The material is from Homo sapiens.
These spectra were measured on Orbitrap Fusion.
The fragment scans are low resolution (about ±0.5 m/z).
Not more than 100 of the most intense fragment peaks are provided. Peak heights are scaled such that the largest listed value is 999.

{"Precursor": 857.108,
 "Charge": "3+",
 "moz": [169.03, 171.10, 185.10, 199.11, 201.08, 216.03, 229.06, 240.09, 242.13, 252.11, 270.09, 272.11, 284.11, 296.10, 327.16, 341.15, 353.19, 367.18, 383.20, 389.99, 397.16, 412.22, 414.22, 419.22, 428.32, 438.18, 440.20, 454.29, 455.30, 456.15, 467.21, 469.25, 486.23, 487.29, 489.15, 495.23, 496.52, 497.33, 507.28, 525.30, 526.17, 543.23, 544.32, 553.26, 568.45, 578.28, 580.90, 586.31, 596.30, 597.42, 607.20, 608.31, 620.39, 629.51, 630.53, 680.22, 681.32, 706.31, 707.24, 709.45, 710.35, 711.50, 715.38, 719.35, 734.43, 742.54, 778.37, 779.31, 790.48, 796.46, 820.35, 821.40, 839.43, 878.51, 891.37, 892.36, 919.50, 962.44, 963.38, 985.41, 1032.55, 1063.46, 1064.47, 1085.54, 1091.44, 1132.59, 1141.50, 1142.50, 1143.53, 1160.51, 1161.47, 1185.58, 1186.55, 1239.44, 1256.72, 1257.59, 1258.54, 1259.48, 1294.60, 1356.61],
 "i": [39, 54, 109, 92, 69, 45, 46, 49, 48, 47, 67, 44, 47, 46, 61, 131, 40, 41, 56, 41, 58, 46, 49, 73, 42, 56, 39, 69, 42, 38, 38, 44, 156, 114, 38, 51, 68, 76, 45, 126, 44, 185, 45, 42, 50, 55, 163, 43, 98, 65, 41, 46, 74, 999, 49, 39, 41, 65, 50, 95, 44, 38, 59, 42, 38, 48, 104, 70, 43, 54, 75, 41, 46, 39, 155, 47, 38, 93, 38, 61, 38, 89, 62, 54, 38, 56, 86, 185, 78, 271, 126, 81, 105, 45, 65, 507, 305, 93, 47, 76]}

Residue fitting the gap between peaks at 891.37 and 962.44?
With a residue mass of 71.04, alanine (A) matches the gap of 71.07.

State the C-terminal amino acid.
Arginine, symbol R.

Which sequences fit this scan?
1. TPAALAALSLTGSGTPPTAANYPSSSR(+10.01) [firm]

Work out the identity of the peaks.
y1 185.10 | y2 272.11 | y5 543.23 | y6 706.31 | y7 820.35 | y8 891.37 | y9 962.44 | y10 1063.46 | y11 1160.51 | y11++ 580.90 | y12 1257.59 | y12++ 629.51 | y25++ 1186.55 | b2 199.11 | b3 270.09 | b4 341.15 | b5 454.29 | b6 525.30 | b7 596.30 | b8 709.45 | b9 796.46 | y11-H2O 1142.50 | b3-H2O 252.11 | b6-H2O 507.28 | b9-H2O 778.37 | a3 242.13 | y24-H2O++ or b25-NH3++ 1141.50 | y5 isotope 544.32 | b8 isotope 710.35 | y7 isotope 821.40 | y8 isotope 892.36 | y9 isotope 963.38 | y10 isotope 1064.47 | y11 isotope 1161.47 | y12 isotope 1258.54

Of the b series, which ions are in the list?
b2, b3, b4, b5, b6, b7, b8 and b9.

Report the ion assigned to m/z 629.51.
m/z 629.51 is y12++: the last 12 residues (PPTAANYPSSSR), charge 2+.